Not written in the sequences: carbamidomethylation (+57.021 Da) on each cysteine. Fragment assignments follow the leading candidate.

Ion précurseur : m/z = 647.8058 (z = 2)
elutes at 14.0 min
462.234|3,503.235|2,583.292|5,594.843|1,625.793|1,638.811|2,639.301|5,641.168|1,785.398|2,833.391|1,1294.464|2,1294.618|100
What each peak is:
462.234,y4
583.292,y10++
833.391,b7
638.811,parent-H2O++
639.301,parent-NH3++
Sequence: EFRSPTDGETR 0.60
Precursor neutral mass: 1293.597 Da

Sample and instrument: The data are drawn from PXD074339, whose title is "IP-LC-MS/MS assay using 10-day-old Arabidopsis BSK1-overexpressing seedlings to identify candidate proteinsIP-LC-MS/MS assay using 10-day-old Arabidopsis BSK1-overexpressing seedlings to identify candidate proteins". The sample comes from Arabidopsis thaliana. Recorded for this sample: material: seedlings; time: 10 days; extract: anti-GFP immunoprecipitation. Proteolytic enzyme: trypsin. Measured on timsTOF Pro (CID).